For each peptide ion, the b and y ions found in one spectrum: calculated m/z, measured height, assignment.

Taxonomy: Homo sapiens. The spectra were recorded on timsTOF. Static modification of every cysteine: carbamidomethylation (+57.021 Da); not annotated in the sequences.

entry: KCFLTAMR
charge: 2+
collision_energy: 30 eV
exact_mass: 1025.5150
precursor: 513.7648
mz: [289.133,306.159,377.197,436.201,478.244,549.285,591.328,650.333,721.370,738.397,898.427]
relInt: [0.128,0.219,0.306,0.169,0.370,0.201,0.621,0.479,0.489,1.000,0.863]
ion: ["b2","y2","y3","b3","y4","b4","y5","b5","b6","y6","y7"]

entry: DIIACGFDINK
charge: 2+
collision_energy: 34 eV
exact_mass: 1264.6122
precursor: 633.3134
mz: [229.118,261.156,342.202,374.240,413.239,489.267,573.270,630.292,636.335,693.357,777.360,853.387,892.387,924.424,1037.508]
relInt: [0.232,0.290,0.318,0.327,0.079,0.137,0.088,0.200,0.299,0.536,0.130,0.436,0.141,1.000,0.494]
ion: ["b2","y2","b3","y3","b4","y4","b5","b6","y5","y6","b7","y7","b8","y8","y9"]

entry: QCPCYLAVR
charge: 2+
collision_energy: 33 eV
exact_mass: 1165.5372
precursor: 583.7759
mz: [274.187,289.096,345.224,386.149,458.309,621.372,709.243,781.403,878.455,1038.486]
relInt: [0.236,0.207,0.236,0.027,0.370,0.353,0.109,0.209,1.000,0.151]
ion: ["y2","b2","y3","b3","y4","y5","b5","y6","y7","y8"]

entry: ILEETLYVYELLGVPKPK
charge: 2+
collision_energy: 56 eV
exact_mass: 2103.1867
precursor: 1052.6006
mz: [244.166,356.218,372.261,469.313,485.261,568.382,586.308,625.403,699.392,738.487,851.571,862.456,961.524,980.614,1124.587,1143.677,1242.746,1405.809]
relInt: [0.300,0.174,0.435,1.000,0.500,0.391,0.039,0.274,0.191,0.257,0.109,0.126,0.309,0.204,0.039,0.209,0.209,0.230]
ion: ["y2","b3","y3","y4","b4","y5","b5","y6","b6","y7","y8","b7","b8","y9","b9","y10","y11","y12"]

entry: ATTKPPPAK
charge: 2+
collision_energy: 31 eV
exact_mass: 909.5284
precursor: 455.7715
mz: [218.150,274.140,315.203,412.255,499.287,509.308,637.403,693.393,738.451,764.430,839.499]
relInt: [0.329,0.275,0.503,0.597,0.658,1.000,0.376,0.362,0.530,0.349,0.289]
ion: ["y2","b3","y3","y4","b5","y5","y6","b7","y7","b8","y8"]

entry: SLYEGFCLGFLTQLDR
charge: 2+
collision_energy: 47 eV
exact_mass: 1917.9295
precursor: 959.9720
mz: [290.146,403.230,493.229,531.289,550.251,632.336,697.319,745.420,892.489,949.510,1062.594,1369.693,1426.715]
relInt: [0.119,0.714,0.690,1.000,0.702,0.476,0.881,0.274,0.524,0.881,0.690,0.774,0.310]
ion: ["y2","y3","b4","y4","b5","y5","b6","y6","y7","y8","y9","y11","y12"]

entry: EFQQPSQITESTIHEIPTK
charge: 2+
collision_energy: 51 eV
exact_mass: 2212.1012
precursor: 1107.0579
mz: [345.213,405.177,458.297,533.235,630.288,724.399,845.379,1025.563,1255.653]
relInt: [0.874,0.977,0.885,0.816,1.000,0.851,0.575,0.736,0.644]
ion: ["y3","b3","y4","b4","b5","y6","b7","y9","y11"]